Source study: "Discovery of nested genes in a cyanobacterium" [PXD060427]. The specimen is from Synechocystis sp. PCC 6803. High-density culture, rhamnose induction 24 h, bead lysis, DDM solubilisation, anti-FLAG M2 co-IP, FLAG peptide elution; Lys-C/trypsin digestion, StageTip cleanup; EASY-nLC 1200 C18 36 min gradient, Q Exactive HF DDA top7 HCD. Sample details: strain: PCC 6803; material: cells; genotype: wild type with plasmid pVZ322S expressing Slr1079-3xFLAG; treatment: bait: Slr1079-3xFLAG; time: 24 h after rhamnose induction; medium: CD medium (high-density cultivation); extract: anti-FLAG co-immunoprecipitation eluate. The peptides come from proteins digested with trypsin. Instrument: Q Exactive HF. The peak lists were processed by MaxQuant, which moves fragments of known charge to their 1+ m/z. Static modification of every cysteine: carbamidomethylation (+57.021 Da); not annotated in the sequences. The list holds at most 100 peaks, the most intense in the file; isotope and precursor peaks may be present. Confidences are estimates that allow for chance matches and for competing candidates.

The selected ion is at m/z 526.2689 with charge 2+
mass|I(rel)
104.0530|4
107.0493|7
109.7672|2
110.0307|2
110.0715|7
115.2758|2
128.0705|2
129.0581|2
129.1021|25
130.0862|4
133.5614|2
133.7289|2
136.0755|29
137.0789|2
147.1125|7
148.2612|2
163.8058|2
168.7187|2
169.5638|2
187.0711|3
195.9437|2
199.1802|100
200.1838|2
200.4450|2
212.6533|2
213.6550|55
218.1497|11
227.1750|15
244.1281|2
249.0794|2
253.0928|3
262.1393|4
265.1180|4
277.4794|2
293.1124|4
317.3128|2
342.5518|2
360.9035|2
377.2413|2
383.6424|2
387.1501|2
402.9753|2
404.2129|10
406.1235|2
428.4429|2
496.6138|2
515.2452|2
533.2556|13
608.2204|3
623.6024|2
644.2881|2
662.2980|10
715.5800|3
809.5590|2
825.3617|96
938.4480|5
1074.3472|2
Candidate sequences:
  LIYEEGEAK	confident, 99%
Mods: none; Formula: C47H74N10O17; Mass error: -0.1 ppm; Bond coverage: 7 of 8; From protein: Succinate dehydrogenase flavoprotein subunit (frdA, P73479); Residues: 161-169
Ion assignments:
* 147.1125 = y1
* 218.1497 = y2
* 404.2129 = y4
* 533.2556 = y5
* 662.2980 = y6
* 825.3617 = y7
* 938.4480 = y8
* 227.1750 = b2
* 129.1021 = y1-H2O
* 130.0862 = y1-NH3
* 515.2452 = y5-H2O
* 644.2881 = y6-H2O
* 199.1802 = a2
* 187.0711 = internal-EG
* 265.1180 = internal-YE-CO
* 293.1124 = internal-YE
* 387.1501 = internal-EGEA
* 136.0755 = Imm-Y
* 137.0789 = Imm-Y 13C
* 200.1838 = a2 13C